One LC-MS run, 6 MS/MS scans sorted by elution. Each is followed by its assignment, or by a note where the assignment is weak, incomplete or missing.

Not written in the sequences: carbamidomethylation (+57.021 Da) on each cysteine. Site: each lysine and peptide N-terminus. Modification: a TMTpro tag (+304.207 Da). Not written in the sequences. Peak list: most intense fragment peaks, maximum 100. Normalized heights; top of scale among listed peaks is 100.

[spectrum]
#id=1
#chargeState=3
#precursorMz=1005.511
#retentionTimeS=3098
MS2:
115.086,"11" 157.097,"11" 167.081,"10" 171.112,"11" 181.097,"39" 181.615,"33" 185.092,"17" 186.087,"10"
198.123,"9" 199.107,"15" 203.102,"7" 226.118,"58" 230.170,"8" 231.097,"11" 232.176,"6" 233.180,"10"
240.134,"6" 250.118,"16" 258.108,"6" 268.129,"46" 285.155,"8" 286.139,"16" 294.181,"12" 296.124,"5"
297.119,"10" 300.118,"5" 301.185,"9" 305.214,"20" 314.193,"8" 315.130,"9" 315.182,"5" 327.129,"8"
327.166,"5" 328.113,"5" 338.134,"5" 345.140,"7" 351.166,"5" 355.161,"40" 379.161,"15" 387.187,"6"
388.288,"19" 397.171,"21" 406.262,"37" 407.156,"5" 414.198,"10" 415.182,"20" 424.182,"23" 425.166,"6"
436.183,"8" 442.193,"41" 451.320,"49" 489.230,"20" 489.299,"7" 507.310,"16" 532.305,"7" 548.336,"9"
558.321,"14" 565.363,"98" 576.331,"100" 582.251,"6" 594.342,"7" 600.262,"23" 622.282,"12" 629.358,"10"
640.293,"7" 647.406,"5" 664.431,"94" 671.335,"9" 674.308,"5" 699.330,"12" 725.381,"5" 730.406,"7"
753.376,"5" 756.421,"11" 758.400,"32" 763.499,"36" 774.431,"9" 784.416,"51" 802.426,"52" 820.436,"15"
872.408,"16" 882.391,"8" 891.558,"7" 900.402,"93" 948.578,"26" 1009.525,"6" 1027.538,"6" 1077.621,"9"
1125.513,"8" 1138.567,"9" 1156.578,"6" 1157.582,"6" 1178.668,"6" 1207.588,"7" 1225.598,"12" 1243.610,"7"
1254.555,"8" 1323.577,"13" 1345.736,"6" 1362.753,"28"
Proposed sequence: TTS(ph)PEPQESPTLPSTEGQVVNK 98%
Calculated mass: 3013.5142 Da
Protein: Smoothelin (SMTN, P53814)
Position in protein: 243-264
Annotation: 576.331 is b3-H3PO4; 565.363 is y2; 664.431 is y3; 900.402 is b5; 226.118 is PQ internal; 802.426 is b5-H3PO4; 451.320 is y1; 268.129 is SPT-H2O internal; 442.193 is PQES internal; 355.161 is EPQ internal; 181.097 is PT-H2O internal; 406.262 is b1; 763.499 is y4; 1362.753 is y10; 948.578 is y6; 600.262 is PSTEGQ internal; 415.182 is ESPT internal; 305.214 is cleaved tag; 185.092 is SP internal; 286.139 is SPT internal; 872.408 is a5; 507.310 is b2; 199.107 is PT internal; 1323.577 is b9-H2O; 157.097 is SP-CO internal; 231.097 is TE internal; 171.112 is PT-CO internal; 167.081 is SP-H2O internal; 186.087 is GQ internal; 297.119 is EGQ-H2O internal; 414.198 is EGQV internal; 198.123 is PQ-CO internal; 315.130 is EGQ internal; 1077.621 is y7; 548.336 is y2-NH3; 1254.555 is b8; 882.391 is b5-H2O; 327.129 is QES-H2O internal; 1125.513 is b7; 285.155 is GQV internal; 891.558 is y5; 345.140 is QES internal; 489.299 is b2-H2O; 203.102 is TE-CO internal; 640.293 is PQESPT internal; 1243.610 is b9-H3PO4; 258.108 is QE internal; 1178.668 is y8; 1157.582 is b8-H3PO4 M+1; 1156.578 is b8-H3PO4; 1027.538 is b7-H3PO4; 1345.736 is y10-NH3; 674.308 is b3; 647.406 is y3-NH3

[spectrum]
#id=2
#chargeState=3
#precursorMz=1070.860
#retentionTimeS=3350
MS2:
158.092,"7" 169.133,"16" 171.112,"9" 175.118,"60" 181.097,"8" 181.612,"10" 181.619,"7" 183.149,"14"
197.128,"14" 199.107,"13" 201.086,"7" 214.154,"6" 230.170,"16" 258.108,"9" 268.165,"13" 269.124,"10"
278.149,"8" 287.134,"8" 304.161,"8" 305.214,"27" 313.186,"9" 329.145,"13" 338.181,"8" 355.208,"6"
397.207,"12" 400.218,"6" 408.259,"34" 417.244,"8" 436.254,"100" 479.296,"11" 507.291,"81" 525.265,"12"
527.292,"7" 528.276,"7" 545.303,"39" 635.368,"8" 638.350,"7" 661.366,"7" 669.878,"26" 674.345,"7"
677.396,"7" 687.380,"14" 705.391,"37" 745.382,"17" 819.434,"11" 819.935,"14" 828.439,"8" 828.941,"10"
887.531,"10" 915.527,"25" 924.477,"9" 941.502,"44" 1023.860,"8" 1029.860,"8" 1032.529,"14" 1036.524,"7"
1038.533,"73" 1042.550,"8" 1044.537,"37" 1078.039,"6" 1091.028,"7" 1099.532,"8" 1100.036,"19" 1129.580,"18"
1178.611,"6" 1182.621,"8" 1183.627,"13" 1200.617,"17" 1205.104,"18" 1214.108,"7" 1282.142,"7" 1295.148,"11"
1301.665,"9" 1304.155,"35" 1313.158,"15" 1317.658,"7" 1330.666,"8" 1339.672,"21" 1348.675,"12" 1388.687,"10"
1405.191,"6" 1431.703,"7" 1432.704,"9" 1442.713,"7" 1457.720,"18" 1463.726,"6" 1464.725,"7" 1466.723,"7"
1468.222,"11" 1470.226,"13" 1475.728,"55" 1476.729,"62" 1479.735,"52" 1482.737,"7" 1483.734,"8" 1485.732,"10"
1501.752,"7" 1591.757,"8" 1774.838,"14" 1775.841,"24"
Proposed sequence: MAPTPIPTRS(ph)PSDSSTASTPVAEQIER 98%
Calculated mass: 3209.5600 Da
Protein: Drebrin (DBN1, Q16643)
Position in protein: 328-354
Annotation: 436.254 is b1; 507.291 is b2; 1476.729 is y14 M+1; 175.118 is y1; 1475.728 is y14; 941.502 is y8; 545.303 is y4; 705.391 is b4; 408.259 is a1; 305.214 is cleaved tag; 669.878 is b10-H3PO4 2+; 915.527 is b6; 1775.841 is y17 M+1; 1100.036 is y21-H3PO4 2+ M+1; 1457.720 is y14-H2O; 1129.580 is y10; 745.382 is y6; 1200.617 is y11; 169.133 is PV-CO internal; 1774.838 is y17; 819.935 is b13-H3PO4 2+ M+1; 687.380 is b4-H2O; 197.128 is PV internal; 268.165 is PVA internal; 329.145 is AEQ internal; 199.107 is PT internal; 397.207 is PVAE internal; 525.265 is PVAEQ internal; 1348.675 is b24-H3PO4 2+; 819.434 is b13-H3PO4 2+; 479.296 is a2; 887.531 is a6; 1388.687 is y13; 171.112 is VA internal; 1301.665 is y12; 924.477 is y8-NH3; 258.108 is EQ internal; 181.097 is PT-H2O internal; 1099.532 is y21-H3PO4 2+; 417.244 is y3; 304.161 is y2; 287.134 is y2-NH3; 1042.550 is y9; 635.368 is b9 2+; 201.086 is AE internal; 677.396 is a4; 674.345 is y5; 158.092 is y1-NH3; 638.350 is PVAEQI internal; 527.292 is y4-H2O; 528.276 is y4-NH3; 400.218 is y3-NH3; 355.208 is PTR internal

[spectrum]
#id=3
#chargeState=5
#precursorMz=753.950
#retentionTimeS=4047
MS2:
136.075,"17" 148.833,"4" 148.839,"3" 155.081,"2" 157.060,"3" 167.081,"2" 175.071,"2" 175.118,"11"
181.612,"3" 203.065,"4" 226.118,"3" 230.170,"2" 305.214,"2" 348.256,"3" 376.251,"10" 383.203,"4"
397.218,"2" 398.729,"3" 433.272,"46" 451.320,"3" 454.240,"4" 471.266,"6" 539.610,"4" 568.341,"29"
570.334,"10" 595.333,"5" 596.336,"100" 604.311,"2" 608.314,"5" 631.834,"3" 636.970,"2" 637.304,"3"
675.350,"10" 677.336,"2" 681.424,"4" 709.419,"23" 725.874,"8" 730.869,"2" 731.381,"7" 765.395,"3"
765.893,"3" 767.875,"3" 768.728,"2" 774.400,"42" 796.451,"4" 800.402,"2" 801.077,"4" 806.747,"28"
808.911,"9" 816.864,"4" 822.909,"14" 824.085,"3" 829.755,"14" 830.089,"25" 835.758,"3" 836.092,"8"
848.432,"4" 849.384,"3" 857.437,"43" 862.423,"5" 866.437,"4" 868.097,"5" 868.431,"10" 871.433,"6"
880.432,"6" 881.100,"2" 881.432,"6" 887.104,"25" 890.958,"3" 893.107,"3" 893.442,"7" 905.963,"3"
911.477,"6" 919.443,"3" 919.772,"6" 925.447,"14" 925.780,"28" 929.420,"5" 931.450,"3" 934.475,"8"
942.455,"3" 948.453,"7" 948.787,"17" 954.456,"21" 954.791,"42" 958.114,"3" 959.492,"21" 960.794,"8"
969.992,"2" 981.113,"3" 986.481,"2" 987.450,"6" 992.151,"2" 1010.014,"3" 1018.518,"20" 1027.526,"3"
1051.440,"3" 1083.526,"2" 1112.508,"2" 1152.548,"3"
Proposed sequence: AGYLSDGDS(ph)PERPAGPPS(ph)PTSFRPYEVGPAAR 98%
Calculated mass: 3764.7198 Da
Protein: Rho GTPase-activating protein SYDE1 (SYDE1, Q6ZW31)
Position in protein: 227-258
Annotation: 596.336 is b3; 433.272 is b2; 857.437 is y16-H3PO4 2+; 774.400 is y14 2+; 568.341 is a3; 709.419 is b4; 959.492 is y9; 1018.518 is y20-H3PO4 2+; 136.075 is imm(Y); 175.118 is y1; 675.350 is y12 2+; 376.251 is b1; 570.334 is y6; 808.911 is y15-H3PO4 2+; 934.475 is y18-H3PO4 2+; 725.874 is y13 2+; 911.477 is b6; 880.432 is b15-H3PO4 2+; 471.266 is y5; 929.420 is b15 2+; 608.314 is PERPAG internal; 796.451 is b5; 816.864 is b12 2+; 681.424 is a4; 383.203 is PER internal; 454.240 is y5-NH3; 203.065 is SD internal; 765.893 is y14-NH3 2+; 637.304 is y17 3+ M+1; 767.875 is b12-H3PO4 2+; 849.384 is y15-NH3 2+; 631.834 is y11 2+; 226.118 is PAG internal; 348.256 is a1; 905.963 is y17-H3PO4 2+; 765.395 is y14-H2O 2+; 1152.548 is b9-H3PO4; 636.970 is y17 3+; 305.214 is cleaved tag; 397.218 is y4-NH3; 969.992 is y19-H3PO4 2+; 175.071 is SD-CO internal; 1083.526 is b8; 155.081 is GP internal

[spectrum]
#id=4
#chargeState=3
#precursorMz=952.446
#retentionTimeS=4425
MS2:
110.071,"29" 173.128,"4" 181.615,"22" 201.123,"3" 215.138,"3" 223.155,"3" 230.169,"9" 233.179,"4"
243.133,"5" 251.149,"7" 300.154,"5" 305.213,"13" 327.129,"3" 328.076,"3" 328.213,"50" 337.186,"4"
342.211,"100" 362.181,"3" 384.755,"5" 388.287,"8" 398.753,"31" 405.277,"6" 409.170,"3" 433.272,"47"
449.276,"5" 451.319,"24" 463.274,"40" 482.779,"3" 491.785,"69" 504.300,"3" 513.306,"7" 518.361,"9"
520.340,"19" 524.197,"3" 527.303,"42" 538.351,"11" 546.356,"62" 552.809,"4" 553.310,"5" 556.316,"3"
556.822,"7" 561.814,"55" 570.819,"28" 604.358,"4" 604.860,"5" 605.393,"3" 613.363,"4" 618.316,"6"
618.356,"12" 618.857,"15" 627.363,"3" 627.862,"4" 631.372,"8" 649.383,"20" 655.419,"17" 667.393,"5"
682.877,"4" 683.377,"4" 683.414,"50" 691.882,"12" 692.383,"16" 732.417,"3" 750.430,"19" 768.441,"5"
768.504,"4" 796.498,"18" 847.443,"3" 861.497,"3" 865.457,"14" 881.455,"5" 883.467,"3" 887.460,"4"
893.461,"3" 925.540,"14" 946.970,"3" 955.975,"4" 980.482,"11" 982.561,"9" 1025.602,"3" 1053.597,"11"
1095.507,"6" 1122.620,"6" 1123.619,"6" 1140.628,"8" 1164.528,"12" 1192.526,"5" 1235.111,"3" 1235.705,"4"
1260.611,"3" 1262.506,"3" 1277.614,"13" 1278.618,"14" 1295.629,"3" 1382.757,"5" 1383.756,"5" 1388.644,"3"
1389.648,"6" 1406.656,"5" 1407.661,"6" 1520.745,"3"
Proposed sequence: QLHLEGASLELS(ph)DDDT(ph)ESK 60% / QLHLEGASLELS(ph)DDDTES(ph)K 40%
Same sequence; the site is what is uncertain.
Protein: Myosin-10 (MYH10, P35580)
Position in protein: 1945-1963
Annotation, assuming the first: 342.211 is b3 2+; 491.785 is b6 2+; 546.356 is b2; 561.814 is b8-H2O 2+; 683.414 is b3; 433.272 is b1; 527.303 is b7 2+; 463.274 is b5 2+; 398.753 is b4 2+; 110.071 is imm(H); 570.819 is b8 2+; 451.319 is y1; 649.383 is y3-H2O; 520.340 is y2-H2O; 750.430 is y4-H3PO4; 796.498 is b4; 655.419 is a3; 692.383 is b10 2+ M+1; 618.857 is b9-H2O 2+ M+1; 925.540 is b5; 865.457 is y5-H3PO4; 305.213 is cleaved tag; 618.356 is b9-H2O 2+; 691.882 is b10 2+; 538.351 is y2; 980.482 is y6-H3PO4; 1053.597 is b7; 518.361 is a2; 982.561 is b6; 1140.628 is b8; 251.149 is LH internal; 1123.619 is b8-H2O M+1; 405.277 is a1; 1095.507 is y7-H3PO4; 1122.620 is b8-H2O; 1383.756 is b10 M+1; 300.154 is LEG internal; 667.393 is y3; 1382.757 is b10; 243.133 is LE internal; 683.377 is b10-H2O 2+ M+1; 768.504 is a4; 173.128 is SL-CO internal; 1235.705 is b9-H2O; 627.862 is b9 2+ M+1; 682.877 is b10-H2O 2+; 1025.602 is a7; 223.155 is LH-CO internal; 1262.506 is y8-H3PO4; 627.363 is b9 2+; 201.123 is SL internal; 215.138 is LE-CO internal; 482.779 is b6-H2O 2+

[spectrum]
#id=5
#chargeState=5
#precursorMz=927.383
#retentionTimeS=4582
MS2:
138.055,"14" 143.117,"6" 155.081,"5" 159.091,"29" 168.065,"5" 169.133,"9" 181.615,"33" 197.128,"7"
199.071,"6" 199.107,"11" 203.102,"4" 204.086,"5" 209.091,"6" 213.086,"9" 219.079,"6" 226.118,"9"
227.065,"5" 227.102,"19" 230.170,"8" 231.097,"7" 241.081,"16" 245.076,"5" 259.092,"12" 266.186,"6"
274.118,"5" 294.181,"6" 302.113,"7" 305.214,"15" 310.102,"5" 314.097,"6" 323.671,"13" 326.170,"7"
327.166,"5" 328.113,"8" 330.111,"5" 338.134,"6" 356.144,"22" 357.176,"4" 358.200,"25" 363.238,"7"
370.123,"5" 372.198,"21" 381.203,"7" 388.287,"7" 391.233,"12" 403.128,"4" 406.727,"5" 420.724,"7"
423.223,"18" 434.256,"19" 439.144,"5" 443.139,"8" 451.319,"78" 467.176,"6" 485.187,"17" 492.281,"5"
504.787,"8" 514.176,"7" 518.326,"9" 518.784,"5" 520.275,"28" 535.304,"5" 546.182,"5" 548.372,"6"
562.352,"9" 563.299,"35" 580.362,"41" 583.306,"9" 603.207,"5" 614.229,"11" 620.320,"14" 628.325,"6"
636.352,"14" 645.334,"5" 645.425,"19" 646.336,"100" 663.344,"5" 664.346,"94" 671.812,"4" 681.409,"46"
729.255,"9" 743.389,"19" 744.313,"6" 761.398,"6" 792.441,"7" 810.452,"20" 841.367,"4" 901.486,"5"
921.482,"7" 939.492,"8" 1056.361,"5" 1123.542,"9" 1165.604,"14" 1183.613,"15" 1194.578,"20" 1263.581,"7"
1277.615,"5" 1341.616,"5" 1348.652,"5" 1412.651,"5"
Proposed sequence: EET(ph)PPPVEPEEEEDTEDAGLDDWEAM(ox)AS(ph)DEETEK 90%
Calculated mass: 4631.8844 Da
Protein: Eukaryotic translation initiation factor 5B (EIF5B, O60841)
Position in protein: 484-517
Annotation: 646.336 is b3-H3PO4; 451.319 is y1; 681.409 is y3; 580.362 is y2; 563.299 is b2; 159.091 is imm(W); 520.275 is PPPVE internal; 356.144 is EPE internal; 1194.578 is y8-H3PO4; 810.452 is y4; 743.389 is b4-H3PO4; 434.256 is b1; 423.223 is PPVE internal; 485.187 is EPEE internal; 305.214 is cleaved tag; 1165.604 is b8-H3PO4; 391.233 is PPPV internal; 614.229 is PEEEE internal; 729.255 is PEEEED internal; 562.352 is y2-H2O; 1123.542 is y7-H3PO4; 939.492 is y5; 1263.581 is b8; 921.482 is y5-H2O; 792.441 is y4-H2O; 326.170 is PVE internal; 338.134 is EPE-H2O internal; 744.313 is b3; 294.181 is PPV internal; 546.182 is DDWE internal; 535.304 is a2; 1341.616 is y9-H3PO4; 1412.651 is y10-H3PO4; 357.176 is DAGL internal; 841.367 is b4

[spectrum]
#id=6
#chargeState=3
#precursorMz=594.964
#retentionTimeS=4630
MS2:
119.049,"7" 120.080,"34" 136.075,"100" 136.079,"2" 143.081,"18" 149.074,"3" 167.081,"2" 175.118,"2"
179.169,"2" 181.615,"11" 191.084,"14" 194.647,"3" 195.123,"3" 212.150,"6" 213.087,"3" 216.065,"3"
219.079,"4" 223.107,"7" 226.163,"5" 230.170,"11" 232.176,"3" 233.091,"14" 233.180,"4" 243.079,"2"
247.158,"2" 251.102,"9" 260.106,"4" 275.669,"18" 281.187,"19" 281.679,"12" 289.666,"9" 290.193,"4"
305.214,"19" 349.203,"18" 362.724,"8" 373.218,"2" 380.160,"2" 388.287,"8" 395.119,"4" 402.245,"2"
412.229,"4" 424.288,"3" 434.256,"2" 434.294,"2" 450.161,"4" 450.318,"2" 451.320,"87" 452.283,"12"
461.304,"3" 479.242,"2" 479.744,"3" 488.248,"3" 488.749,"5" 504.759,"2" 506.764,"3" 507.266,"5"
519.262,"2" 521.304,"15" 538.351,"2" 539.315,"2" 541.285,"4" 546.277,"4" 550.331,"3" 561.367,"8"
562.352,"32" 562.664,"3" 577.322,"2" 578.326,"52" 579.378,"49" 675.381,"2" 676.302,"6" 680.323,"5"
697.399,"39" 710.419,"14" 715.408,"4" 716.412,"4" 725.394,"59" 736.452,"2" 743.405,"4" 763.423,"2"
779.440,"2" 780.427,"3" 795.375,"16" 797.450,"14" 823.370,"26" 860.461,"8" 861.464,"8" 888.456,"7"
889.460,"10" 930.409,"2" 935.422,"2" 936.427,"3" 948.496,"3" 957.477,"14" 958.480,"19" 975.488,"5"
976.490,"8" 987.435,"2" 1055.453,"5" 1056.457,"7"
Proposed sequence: FS(ph)GFYSMQK 99%
Calculated mass: 1781.8709 Da
Protein: Cysteine-rich motor neuron 1 protein (CRIM1, Q9NZV1)
Position in protein: 1015-1023
Annotation: 136.075 is imm(Y); 451.320 is y1; 725.394 is b4-H3PO4; 578.326 is b3-H3PO4; 579.378 is y2; 120.080 is imm(F); 562.352 is y2-NH3; 823.370 is b4; 305.214 is cleaved tag; 795.375 is a4; 521.304 is b2-H3PO4; 233.091 is YS-H2O internal; 797.450 is y4; 191.084 is SM-CO internal; 710.419 is y3; 281.679 is y2-NH3 2+; 452.283 is b1; 251.102 is YS internal; 561.367 is y2-H2O; 223.107 is YS-CO internal; 1056.457 is b6-H2O M+1; 888.456 is b5-H3PO4; 676.302 is b3; 1055.453 is b6-H2O; 975.488 is b6-H3PO4; 226.163 is y1 2+; 290.193 is y2 2+; 260.106 is MQ internal; 219.079 is SM internal; 424.288 is a1; 780.427 is y4-NH3; 434.294 is y1-NH3; 779.440 is y4-H2O

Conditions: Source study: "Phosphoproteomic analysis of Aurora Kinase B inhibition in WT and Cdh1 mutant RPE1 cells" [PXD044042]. The sample was obtained from Homo sapiens. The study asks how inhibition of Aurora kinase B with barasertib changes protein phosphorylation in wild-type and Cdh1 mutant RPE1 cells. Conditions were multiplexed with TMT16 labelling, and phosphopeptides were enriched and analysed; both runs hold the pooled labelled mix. Conditions of this sample: strain: RPE1; material: cells; tmt mix: wild type and Cdh1 mutant, barasertib and untreated. Cleaved with trypsin. How were the spectra acquired? On Orbitrap Eclipse, using HCD.